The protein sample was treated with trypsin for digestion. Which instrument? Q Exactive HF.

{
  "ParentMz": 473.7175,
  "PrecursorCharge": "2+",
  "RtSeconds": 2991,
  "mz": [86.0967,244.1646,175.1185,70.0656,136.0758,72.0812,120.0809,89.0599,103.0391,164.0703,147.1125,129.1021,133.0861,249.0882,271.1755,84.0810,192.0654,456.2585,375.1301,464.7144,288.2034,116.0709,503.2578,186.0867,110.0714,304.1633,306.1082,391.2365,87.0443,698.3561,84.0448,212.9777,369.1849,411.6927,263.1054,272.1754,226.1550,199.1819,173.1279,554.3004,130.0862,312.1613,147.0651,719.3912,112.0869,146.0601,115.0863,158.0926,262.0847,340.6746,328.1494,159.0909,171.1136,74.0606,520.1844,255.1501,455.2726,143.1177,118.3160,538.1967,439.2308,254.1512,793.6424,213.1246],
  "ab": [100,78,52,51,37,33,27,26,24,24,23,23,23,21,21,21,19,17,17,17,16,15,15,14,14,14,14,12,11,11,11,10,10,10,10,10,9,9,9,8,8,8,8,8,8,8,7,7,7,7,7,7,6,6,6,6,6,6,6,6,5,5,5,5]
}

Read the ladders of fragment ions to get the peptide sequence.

Precursor (2+) at m/z 473.7175: neutral mass 945.420 Da.

y fragments, read from the C-terminus, starting with one water and one proton (19.018):
y1 147.1125: +128.0947 = K
y2 244.1646: +97.0521 = P
y3 391.2365: +147.0719 = F
y4 554.3004: +163.0639 = Y
y6 698.3561: +144.0557 = a gap consistent with G + S
Delta (MH+ - last y): 248.07 = a gap consistent with M(+15.99) + T

Beginning at a proton (1.007), read the b ions from the N-terminus:
b1 192.0654: +191.0581 = Y with the terminal +27.99
b2 249.0882: +57.0228 = G
b3 306.1082: +57.0200 = G

Given the precursor mass, the b ion at 306.1082 and the y ion at 554.3004 break bonds that are 87.03 apart: S

The peptide (+27.99)-YGGSYFPK is the match, with a theoretical mass of 945.423 Da.

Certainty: 90%
Assigned peaks: 70.0656 -> immonium P, 84.0810 -> immonium K-NH3, 120.0809 -> immonium F, 129.1021 -> y1-H2O, 130.0862 -> y1-NH3, 136.0758 -> immonium Y, 147.1125 -> y1, 164.0703 -> a1, 192.0654 -> b1, 226.1550 -> y2-H2O, 244.1646 -> y2, 249.0882 -> b2, 306.1082 -> b3, 312.1613 -> y5-H2O²⁺, 340.6746 -> y6-H2O²⁺, 369.1849 -> y7-H2O²⁺, 375.1301 -> b4-H2O, 391.2365 -> y3, 464.7144 -> p-H2O²⁺, 538.1967 -> b5-H2O, 554.3004 -> y4, 698.3561 -> y6